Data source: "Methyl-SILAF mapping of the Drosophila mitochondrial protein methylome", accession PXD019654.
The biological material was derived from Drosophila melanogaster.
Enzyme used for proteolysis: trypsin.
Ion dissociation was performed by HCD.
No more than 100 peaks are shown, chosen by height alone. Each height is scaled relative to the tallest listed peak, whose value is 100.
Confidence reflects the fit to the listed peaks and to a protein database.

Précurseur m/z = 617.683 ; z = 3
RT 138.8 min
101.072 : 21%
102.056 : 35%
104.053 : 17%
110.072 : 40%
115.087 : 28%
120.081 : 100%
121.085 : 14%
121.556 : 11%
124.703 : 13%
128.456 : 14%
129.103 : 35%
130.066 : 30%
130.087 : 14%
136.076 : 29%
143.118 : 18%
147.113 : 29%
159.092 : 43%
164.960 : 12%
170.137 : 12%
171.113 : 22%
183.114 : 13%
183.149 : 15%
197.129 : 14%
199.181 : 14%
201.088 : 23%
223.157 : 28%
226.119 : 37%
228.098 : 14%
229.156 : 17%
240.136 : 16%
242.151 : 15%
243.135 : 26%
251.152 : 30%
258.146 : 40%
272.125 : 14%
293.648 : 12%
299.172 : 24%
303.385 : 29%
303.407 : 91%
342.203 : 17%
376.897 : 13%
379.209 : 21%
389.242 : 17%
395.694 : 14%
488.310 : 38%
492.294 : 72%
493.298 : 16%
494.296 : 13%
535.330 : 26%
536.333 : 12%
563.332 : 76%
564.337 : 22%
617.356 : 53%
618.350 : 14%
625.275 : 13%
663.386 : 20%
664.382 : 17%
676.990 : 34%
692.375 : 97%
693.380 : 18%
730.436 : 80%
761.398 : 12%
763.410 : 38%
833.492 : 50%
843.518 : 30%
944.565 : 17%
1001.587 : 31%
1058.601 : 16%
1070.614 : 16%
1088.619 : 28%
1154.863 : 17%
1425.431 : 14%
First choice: HLGAIAEASGTLLEVLEK
Posterior probability: 99%
Modified residues: none; Elemental formula: C82H139N21O27; Calculated mass: 1850.0149 Da; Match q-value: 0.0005
What each peak is: 102.056 = E immonium; 110.072 = H immonium; 129.103 = y1-H2O; 130.066 = y2-NH3^2; 130.087 = y1-NH3; 143.118 = internal LG-CO; 147.113 = y1; 171.113 = internal LG; 201.088 = internal AE; 223.157 = a2; 242.151 = internal LGA; 243.135 = internal LE; 251.152 = b2; 258.146 = y2-H2O; 272.125 = internal AEA; 342.203 = internal LEV; 379.209 = b4; 389.242 = y3; 488.310 = y4; 492.294 = b5; 493.298 = b5+i; 563.332 = b6; 564.337 = b6+i; 664.382 = a7; 692.375 = b7; 693.380 = b7+i; 730.436 = y6; 763.410 = b8; 843.518 = y7; 944.565 = y8; 1001.587 = y9; 1070.614 = y10-H2O; 1088.619 = y10